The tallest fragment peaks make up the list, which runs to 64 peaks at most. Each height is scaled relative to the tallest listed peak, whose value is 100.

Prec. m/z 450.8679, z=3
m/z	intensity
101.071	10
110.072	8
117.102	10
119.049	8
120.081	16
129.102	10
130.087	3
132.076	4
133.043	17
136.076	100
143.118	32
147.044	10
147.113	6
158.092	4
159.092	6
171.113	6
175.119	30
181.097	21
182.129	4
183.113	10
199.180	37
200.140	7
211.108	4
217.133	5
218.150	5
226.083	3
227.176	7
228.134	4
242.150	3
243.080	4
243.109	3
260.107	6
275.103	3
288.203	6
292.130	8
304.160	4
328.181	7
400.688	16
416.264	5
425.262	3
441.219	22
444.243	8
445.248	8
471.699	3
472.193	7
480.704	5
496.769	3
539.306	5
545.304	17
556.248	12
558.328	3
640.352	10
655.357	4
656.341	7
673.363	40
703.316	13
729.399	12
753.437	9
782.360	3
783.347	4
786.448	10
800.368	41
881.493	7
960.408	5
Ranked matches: {"YQVC(+57.02)PFDHER": "99%"}
Modified residues: carbamidomethylation on C4
Precursor error: -0.3 ppm
Cleavages seen: 8 of 9
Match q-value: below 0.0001
Measured neutral mass: 1349.582 Da
Residues whose order the peaks leave open: Y1-Q2
Marked peaks: {"Imm-Q": 101.071, "Imm-H": 110.072, "Imm-F": 120.081, "Imm-C(cam)": 133.043, "Imm-Y": 136.076, "y1-NH3": 158.092, "y1": 175.119, "int. QV-CO": 200.140, "int. QV": 228.134, "int. VC(+57.02)": 260.107, "b2-NH3": 275.103, "b2": 292.130, "y2": 304.160, "y6(2+)": 400.688, "y3": 441.219, "y7-H2O(2+)": 471.699, "y7-NH3(2+)": 472.193, "y7(2+)": 480.704, "y4": 556.248, "y5": 703.316, "y6-H2O": 782.360, "y6-NH3": 783.347, "y6": 800.368, "y7": 960.408}

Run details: The material is from Dreissena polymorpha. The enzyme used for digestion was trypsin. The mass spectrometer was Q Exactive.